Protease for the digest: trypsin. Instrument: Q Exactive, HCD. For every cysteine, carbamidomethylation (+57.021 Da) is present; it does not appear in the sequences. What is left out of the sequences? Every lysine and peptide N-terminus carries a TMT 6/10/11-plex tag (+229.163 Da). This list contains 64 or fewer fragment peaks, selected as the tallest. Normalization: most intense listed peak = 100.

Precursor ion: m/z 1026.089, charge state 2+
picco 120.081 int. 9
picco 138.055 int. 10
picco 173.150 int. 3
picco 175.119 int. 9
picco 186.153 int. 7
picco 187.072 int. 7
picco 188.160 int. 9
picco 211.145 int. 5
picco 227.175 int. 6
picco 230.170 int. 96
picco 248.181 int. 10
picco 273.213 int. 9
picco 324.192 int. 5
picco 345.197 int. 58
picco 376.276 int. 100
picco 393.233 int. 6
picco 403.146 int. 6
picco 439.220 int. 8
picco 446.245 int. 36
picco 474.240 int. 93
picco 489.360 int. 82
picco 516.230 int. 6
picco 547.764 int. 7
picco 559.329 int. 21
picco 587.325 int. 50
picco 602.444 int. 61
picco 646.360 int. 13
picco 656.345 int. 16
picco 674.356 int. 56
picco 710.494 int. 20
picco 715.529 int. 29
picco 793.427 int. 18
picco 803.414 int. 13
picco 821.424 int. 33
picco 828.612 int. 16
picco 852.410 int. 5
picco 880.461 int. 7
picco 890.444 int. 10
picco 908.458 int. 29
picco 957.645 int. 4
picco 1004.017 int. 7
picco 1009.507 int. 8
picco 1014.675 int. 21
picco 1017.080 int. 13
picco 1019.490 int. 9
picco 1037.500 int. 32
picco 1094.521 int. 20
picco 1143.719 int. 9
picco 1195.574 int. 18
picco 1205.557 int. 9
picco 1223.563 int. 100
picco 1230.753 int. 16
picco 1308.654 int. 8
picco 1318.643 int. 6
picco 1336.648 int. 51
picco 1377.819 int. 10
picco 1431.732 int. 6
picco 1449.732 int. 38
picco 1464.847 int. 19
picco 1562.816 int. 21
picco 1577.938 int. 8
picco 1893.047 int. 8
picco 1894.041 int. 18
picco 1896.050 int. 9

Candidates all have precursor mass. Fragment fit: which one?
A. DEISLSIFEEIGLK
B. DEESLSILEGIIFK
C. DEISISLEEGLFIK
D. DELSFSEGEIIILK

D
For the b and y ions, the match counts are 10 for A, 6 for B, 10 for C and 23 for D.

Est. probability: 99%
Fragment assignments: 120.08 imm F, 187.07 EG internal, 227.18 II internal, 230.17 cleaved tag, 345.20 b1+, 376.28 y1+, 403.15 SEGE internal, 446.25 a2+, 474.24 b2+, 489.36 y2+, 559.33 a3+, 587.33 b3+, 602.44 y3+, 646.36 a4+, 656.35 b4-H2O+, 674.36 b4+, 715.53 y4+, 793.43 a5+, 803.41 b5-H2O+, 821.42 b5+, 828.61 y5+, 880.46 a6+, 890.44 b6-H2O+, 908.46 b6+, 1009.51 a7+, 1014.68 y7+, 1017.08 p-H2O++, 1019.49 b7-H2O+, 1037.50 b7+, 1094.52 b8+, 1143.72 y8+, 1195.57 a9+, 1205.56 b9-H2O+, 1223.56 b9+, 1230.75 y9+, 1308.65 a10+, 1318.64 b10-H2O+, 1336.65 b10+, 1377.82 y10+, 1431.73 b11-H2O+, 1449.73 b11+, 1464.85 y11+, 1562.82 b12+, 1577.94 y12+